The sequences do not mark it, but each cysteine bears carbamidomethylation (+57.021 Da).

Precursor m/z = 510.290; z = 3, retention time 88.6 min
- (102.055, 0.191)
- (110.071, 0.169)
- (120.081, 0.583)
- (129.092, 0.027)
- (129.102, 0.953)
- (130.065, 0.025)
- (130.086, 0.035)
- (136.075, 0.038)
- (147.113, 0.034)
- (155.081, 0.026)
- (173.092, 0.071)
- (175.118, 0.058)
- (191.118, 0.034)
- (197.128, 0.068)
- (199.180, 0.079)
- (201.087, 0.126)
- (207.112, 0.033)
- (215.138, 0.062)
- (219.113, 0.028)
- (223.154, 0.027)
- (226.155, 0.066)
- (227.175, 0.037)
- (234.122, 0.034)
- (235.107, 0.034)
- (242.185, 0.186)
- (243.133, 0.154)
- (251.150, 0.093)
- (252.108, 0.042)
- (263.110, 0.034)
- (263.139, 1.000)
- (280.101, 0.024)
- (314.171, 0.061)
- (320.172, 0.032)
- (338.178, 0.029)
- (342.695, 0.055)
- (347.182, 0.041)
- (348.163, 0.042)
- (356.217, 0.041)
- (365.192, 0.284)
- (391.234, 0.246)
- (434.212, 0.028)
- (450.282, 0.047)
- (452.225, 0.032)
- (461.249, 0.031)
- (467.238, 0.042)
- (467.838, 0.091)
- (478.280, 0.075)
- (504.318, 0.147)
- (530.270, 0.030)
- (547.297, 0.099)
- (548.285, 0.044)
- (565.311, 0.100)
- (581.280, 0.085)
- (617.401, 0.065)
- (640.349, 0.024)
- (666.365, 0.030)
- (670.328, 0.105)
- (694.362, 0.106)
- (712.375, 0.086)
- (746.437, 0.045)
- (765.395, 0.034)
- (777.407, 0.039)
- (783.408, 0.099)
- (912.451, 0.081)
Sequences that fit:
- LNHLSFAELLKPF (confidence 98%)
Bond coverage: 9 of 12
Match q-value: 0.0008
From protein: Trafficking protein particle complex subunit 8 (TRAPPC8, Q9Y2L5)
Species: Homo sapiens
Observed mass: 1527.848 Da
Specificity: one end was not made by the enzyme
Ion assignments:
- y_2, 263.14
- y_3, 391.23
- y_4, 504.32
- y_5, 617.40
- y_6, 746.44
- b_3, 365.19
- b_4, 478.28
- b_5, 565.31
- b_6, 712.38
- b_7, 783.41
- b_8, 912.45
- b_3-18, 347.18
- b_3-17, 348.16
- b_4-17, 461.25
- b_5-18, 547.30
- b_5-17, 548.29
- b_6-18, 694.36
- b_7-18, 765.40
- a_4, 450.28
- internal-AE-28, 173.09
- internal-FA-28, 191.12
- internal-LL-28, 199.18
- internal-AE, 201.09
- internal-SF-28, 207.11
- internal-EL-28, 215.14
- internal-FA, 219.11
- internal-HL-28, 223.15
- internal-KP, 226.16
- internal-LL, 227.18
- internal-SF, 235.11
- internal-LK, 242.19
- internal-EL, 243.13
- internal-HL, 251.15
- internal-NH, 252.11
- internal-AEL, 314.17
- internal-ELL, 356.22
- internal-NHLS, 452.23
- E immonium, 102.06
- H immonium, 110.07
- F immonium, 120.08

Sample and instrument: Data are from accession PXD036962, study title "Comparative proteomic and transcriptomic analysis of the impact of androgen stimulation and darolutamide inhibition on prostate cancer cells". The sample was sourced from Homo sapiens. Androgen-sensitive VCaP prostate cancer cells were stimulated with the synthetic androgen R1881 and treated with the AR antagonist darolutamide, and profiled by label-free proteomics at two time points. The study compares protein responses with transcript responses to androgen stimulation and AR inhibition. Sample details: strain: VCaP; material: prostate cancer cell line. The enzyme used for digestion was trypsin. Instrument = Q Exactive Plus; fragmentation = HCD.